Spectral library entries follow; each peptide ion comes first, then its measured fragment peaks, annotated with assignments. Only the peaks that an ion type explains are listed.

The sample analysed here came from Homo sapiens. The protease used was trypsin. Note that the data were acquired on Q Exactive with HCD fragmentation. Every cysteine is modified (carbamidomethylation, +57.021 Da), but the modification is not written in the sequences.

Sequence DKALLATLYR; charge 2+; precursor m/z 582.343
<peaks>
m/z=136.076, intensity=7.7, ann=Imm-Y
m/z=175.119, intensity=10.4, ann=y1
m/z=185.129, intensity=3.4, ann=AL internal
m/z=216.134, intensity=2.6, ann=a2
m/z=226.118, intensity=27.0, ann=b2-H2O
m/z=227.103, intensity=5.8, ann=b2-NH3
m/z=244.129, intensity=20.3, ann=b2
m/z=287.171, intensity=3.4, ann=a3
m/z=297.155, intensity=18.2, ann=b3-H2O
m/z=298.140, intensity=5.4, ann=b3-NH3
m/z=315.166, intensity=23.2, ann=b3
m/z=321.156, intensity=4.0, ann=y2-NH3
m/z=338.181, intensity=3.7, ann=y2
m/z=400.255, intensity=4.6, ann=a4
m/z=410.240, intensity=2.9, ann=b4-H2O
m/z=411.223, intensity=2.6, ann=b4-NH3
m/z=426.306, intensity=2.6, ann=KALL internal
m/z=428.250, intensity=13.1, ann=b4
m/z=451.266, intensity=3.7, ann=y3
m/z=513.338, intensity=3.8, ann=a5
m/z=524.828, intensity=5.5, ann=y9²⁺
m/z=541.332, intensity=3.5, ann=b5
m/z=552.314, intensity=14.8, ann=y4
m/z=623.350, intensity=57.8, ann=y5
m/z=736.433, intensity=81.1, ann=y6
m/z=849.517, intensity=75.7, ann=y7
m/z=920.554, intensity=100.0, ann=y8
</peaks>
Probability correct: 0.99

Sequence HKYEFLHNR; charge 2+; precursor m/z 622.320
<peaks>
m/z=110.071, intensity=68.1, ann=Imm-H
m/z=175.119, intensity=7.1, ann=y1
m/z=248.150, intensity=13.5, ann=b2-H2O
m/z=266.161, intensity=20.4, ann=b2
m/z=289.161, intensity=2.9, ann=y2
m/z=409.192, intensity=2.6, ann=y3-NH3
m/z=411.213, intensity=6.2, ann=b3-H2O
m/z=426.219, intensity=5.5, ann=y3
m/z=429.224, intensity=2.7, ann=b3
m/z=539.304, intensity=5.2, ann=y4
m/z=545.277, intensity=2.3, ann=y8-NH3²⁺
m/z=553.789, intensity=13.0, ann=y8²⁺
m/z=558.266, intensity=1.9, ann=b4
m/z=613.313, intensity=4.7, ann=parent-H2O²⁺
m/z=613.810, intensity=4.8, ann=parent-NH3²⁺
m/z=686.370, intensity=13.2, ann=y5
m/z=798.390, intensity=1.9, ann=y6-NH3
m/z=815.413, intensity=20.1, ann=y6
m/z=818.414, intensity=2.7, ann=b6
m/z=955.476, intensity=1.4, ann=b7
m/z=960.461, intensity=1.5, ann=y7-H2O
m/z=961.451, intensity=6.4, ann=y7-NH3
m/z=978.476, intensity=100.0, ann=y7
m/z=1089.543, intensity=2.8, ann=y8-NH3
m/z=1106.571, intensity=24.4, ann=y8
</peaks>
Probability correct: 0.99